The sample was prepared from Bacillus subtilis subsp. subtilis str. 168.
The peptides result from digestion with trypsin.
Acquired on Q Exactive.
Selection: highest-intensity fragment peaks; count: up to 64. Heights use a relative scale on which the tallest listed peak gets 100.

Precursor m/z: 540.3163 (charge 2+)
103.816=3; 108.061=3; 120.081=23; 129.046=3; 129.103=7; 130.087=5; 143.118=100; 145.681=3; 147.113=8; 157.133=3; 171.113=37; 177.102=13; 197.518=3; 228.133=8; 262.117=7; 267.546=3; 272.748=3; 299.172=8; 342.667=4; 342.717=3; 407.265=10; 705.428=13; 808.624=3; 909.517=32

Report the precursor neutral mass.
Subtract 1.00728 from the m/z and multiply the result by 2: 1078.618 Da.

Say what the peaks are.
  120.081 immonium F
  129.103 y1-H2O
  130.087 y1-NH3
  143.118 a2
  147.113 y1
  171.113 b2
  228.133 b3
  262.117 int GFG
  299.172 int GLQ
  407.265 y3
  705.428 y6
  909.517 y8

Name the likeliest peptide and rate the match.
AVGFGLQFLK [firm, 99%]

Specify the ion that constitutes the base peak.
m/z 143.118 is a2: the first 2 residues (AV), charge 1+, minus CO.

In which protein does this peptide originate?
Uncharacterized protein YrhD (yrhD, O05396), residues 142 to 151.

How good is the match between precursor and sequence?
Error +0.5 ppm vs. calculated m/z 540.3160.